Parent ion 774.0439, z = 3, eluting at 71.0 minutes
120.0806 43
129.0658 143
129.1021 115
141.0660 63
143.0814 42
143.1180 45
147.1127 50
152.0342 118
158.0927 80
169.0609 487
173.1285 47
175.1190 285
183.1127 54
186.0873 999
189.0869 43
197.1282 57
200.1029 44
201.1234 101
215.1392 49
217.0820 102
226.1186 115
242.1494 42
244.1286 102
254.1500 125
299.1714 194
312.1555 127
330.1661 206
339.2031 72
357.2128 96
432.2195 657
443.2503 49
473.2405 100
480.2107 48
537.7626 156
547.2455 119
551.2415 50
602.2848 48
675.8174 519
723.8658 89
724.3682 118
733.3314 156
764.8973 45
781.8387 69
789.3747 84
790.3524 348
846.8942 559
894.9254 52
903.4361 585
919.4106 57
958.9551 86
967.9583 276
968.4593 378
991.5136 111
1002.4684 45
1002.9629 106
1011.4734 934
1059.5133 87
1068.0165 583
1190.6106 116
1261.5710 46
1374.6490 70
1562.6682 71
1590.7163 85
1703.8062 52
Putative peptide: GQLSELLNDFEERLEDQER (high)
PTMs: none; Molecular formula: C97H154N28O38; Intensity explained: 80%; Source protein: Capping protein-inhibiting regulator of actin dynamics (CRACD, Q6ZU35); Organism: Homo sapiens; Order taken from the database: G1-Q2, L14-E15, Q17-E18
Annotated peaks:
120.0806	immonium F
158.0927	a2
169.0609	b2-NH3
173.1285	int(LS-CO)
175.1190	y1
183.1127	int(LS-H2O)
186.0873	b2
189.0869	int(SE-CO)
201.1234	int(LS)
217.0820	int(SE)
242.1494	int(QL)
299.1714	b3
312.1555	int(LSE-H2O)
330.1661	int(LSE)
432.2195	y3
443.2503	int(LSEL)
473.2405	y7++
537.7626	y8++
547.2455	y4
602.2848	y9++
675.8174	y10++
733.3314	y11++
781.8387	y12-NH3++
789.3747	y6
790.3524	y12++
846.8942	y13++
894.9254	y14-NH3++
903.4361	y14++
958.9551	y15-H2O++
967.9583	y15++
968.4593	y15++ isotope
1002.4684	y16-H2O++
1002.9629	y16-NH3++
1011.4734	y16++
1068.0165	y17++
1562.6682	y12-NH3

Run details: Species: Homo sapiens. Digest: trypsin. Method used for fragmentation: HCD.